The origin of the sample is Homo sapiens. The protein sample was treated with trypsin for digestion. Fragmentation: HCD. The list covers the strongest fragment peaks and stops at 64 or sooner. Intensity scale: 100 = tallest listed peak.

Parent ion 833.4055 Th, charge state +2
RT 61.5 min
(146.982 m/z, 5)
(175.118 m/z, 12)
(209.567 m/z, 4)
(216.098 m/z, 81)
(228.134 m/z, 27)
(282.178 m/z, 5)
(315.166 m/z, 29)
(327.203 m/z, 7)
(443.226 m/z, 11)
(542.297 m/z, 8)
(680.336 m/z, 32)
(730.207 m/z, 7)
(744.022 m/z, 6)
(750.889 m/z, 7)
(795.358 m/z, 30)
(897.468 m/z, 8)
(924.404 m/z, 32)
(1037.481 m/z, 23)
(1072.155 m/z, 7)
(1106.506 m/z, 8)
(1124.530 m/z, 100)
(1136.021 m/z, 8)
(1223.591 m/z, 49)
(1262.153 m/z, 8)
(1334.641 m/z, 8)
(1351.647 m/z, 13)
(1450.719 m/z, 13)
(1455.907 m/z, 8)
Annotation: {"175.118": "y1", "680.336": "y5", "795.358": "y6", "924.404": "y7", "1037.481": "y8", "1124.530": "y9", "1223.591": "y10", "1351.647": "y11", "1450.719": "y12", "216.098": "b2", "315.166": "b3", "443.226": "b4", "542.297": "b5", "1106.506": "y9-18", "228.134": "int QV", "327.203": "int VQV"}
Proposed peptide: SQVQVSLEDYINDR (prob. 99%)
Modifications: none; Calculated mass: 1664.8006 Da; Precursor error: -2.5 ppm; Matched intensity: 85%; Cleavages seen: 9 of 13; From protein: Hepatocyte nuclear factor 4-alpha (HNF4A, P41235); Protein positions: 313-326; Organism: Homo sapiens; Stretches of unproven order: S1-Q2, Y10-D13